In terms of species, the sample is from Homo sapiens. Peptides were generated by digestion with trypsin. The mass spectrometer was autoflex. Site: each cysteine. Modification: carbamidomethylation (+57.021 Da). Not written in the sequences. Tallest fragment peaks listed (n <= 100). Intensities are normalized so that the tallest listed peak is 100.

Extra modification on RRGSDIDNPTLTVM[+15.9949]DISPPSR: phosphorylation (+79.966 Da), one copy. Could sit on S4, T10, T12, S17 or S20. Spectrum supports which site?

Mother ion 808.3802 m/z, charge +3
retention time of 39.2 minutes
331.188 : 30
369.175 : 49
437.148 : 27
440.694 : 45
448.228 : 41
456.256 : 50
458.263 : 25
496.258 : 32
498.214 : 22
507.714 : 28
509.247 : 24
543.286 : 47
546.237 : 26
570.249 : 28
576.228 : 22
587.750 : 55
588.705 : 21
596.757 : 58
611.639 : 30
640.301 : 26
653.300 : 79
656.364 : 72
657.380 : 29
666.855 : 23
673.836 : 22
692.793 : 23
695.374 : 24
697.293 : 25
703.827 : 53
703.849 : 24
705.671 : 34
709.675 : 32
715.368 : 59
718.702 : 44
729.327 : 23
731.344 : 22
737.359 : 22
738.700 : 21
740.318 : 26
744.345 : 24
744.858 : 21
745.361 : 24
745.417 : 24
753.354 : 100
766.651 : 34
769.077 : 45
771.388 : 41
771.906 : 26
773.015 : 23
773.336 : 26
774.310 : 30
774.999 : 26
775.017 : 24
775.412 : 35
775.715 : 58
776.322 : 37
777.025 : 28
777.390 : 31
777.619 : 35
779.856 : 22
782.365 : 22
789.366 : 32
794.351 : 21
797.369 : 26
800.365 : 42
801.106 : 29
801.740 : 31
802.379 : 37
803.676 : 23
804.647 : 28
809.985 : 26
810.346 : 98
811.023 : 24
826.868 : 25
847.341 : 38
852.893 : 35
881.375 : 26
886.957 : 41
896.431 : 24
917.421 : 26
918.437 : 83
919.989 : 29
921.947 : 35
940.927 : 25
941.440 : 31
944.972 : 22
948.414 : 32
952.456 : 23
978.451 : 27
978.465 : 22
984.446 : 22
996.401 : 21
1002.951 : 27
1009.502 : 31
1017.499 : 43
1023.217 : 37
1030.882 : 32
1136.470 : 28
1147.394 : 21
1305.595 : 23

It is on S4, making the peptide RRGS[+79.9663]DIDNPTLTVM[+15.9949]DISPPSR. The assignment to S4 agrees with b7++ at 440.694, b9++ at 546.237 and y13++ at 715.368, while the assignment to T10 does not. Judged by b10++ at 596.757, b11++ at 653.300 and y13++ at 715.368, the fit is to S4 and not to T12. It is S4, and not S17, that fits b11++ at 653.300, b13++ at 753.354 and y8 at 918.437.

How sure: confident
Fragment matches: y4 = 456.256, y5 = 543.286, y6 = 656.364, y7 = 771.388, y8 = 918.437, y9 = 1017.499, y9++ = 509.247, y12++ = 666.855, y13++ = 715.368, b7++ = 440.694, b9++ = 546.237, b10++ = 596.757, b11 = 1305.595, b11++ = 653.300, b12++ = 703.827, b13++ = 753.354, b14++ = 826.868, b16++ = 940.927, b17++ = 984.446, y18-H3PO4++ = 978.465, b8-H3PO4 = 896.431, b10-H2O++ = 587.750, b13-H2O++ = 744.345, b13-NH3++ = 744.858, parent-H3PO4+++ = 775.715, parent-H2O+++ = 802.379, internal-SPPS = 369.175, b13-NH3++ isotope = 745.361